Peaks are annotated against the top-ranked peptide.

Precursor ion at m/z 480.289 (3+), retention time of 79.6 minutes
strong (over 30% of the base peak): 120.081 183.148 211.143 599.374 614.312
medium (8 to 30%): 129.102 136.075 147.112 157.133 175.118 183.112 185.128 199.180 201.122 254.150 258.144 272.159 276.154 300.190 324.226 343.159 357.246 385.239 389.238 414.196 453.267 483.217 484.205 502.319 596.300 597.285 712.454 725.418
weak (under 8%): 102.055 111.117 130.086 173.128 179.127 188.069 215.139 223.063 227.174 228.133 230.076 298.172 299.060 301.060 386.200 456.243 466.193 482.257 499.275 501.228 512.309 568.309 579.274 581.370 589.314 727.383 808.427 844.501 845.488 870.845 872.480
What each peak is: imm. E (102.055); y1-18 (129.102); y1-17 (130.086); y1 (147.112); internal AI-28 (157.133); a2 (173.128); b2-18 (183.112); internal LP-28 (183.148); internal AI (185.128); internal LL-28 (199.180); b2 (201.122); internal LP (211.143); internal LL (227.174); internal IN (228.133); internal ND (230.076); b3-18 (254.150); y2-18 (258.144); b3 (272.159); y2 (276.154); y5^2 (300.190); internal LLP (324.226); internal IND (343.159); a4 (357.246); b4 (385.239); internal SAIN (386.200); y3 (389.238); internal AIND (414.196); internal PLLE (453.267); internal INDL (456.243); b5-17 (482.257); y4 (502.319); b6-18 (596.300); b6-17 (597.285); y5 (599.374); b6 (614.312); y6 (712.454)
Peptide: ISAINDLLPLLEK
Probability: 99%
Matched intensity: 78%
Precursor neutral mass: 1437.845 Da
Residues the ladder does not order: I1-S2, N5-D6

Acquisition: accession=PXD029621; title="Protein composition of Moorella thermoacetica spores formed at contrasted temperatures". Taxonomy: Moorella thermoacetica ATCC 39073. Experimental condition: strain: ATCC 39073; material: spores; treatment: sporulation at 55 °C; medium: meat liver agar; extract: total spore protein extract. Digested with trypsin. The fragmentation method was HCD, and the measurements were made on Exactive Plus.